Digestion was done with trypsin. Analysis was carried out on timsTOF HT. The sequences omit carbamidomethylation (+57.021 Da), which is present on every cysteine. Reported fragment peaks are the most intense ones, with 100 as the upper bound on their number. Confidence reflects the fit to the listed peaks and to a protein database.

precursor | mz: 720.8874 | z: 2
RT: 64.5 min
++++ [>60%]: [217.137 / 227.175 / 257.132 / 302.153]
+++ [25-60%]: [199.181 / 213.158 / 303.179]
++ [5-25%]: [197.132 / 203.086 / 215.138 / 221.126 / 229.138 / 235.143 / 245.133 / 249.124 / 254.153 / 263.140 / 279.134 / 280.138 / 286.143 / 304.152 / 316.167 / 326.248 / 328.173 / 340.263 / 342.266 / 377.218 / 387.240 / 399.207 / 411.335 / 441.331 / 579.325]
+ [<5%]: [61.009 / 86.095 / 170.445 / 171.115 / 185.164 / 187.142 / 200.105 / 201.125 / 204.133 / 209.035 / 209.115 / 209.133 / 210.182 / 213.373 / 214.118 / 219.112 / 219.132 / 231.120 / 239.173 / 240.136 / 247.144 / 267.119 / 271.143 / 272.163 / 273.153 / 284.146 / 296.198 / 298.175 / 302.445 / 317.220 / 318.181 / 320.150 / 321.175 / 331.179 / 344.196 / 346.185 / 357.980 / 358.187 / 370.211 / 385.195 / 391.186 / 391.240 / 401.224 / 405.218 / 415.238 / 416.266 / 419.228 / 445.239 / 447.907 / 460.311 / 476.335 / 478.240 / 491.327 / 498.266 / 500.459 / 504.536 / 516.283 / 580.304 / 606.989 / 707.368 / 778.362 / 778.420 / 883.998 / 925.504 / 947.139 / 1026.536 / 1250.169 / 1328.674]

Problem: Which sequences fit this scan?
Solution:
1. VAMITFAQYLQR | secure

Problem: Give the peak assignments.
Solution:
86.095,immonium L/I
171.115,b2
284.146,b3-H2O
302.153,b3
303.179,y2
387.240,a4
415.238,b4
416.266,y3
498.266,b5-H2O
516.283,b5
579.325,y4
778.420,y6
925.504,y7
1026.536,y8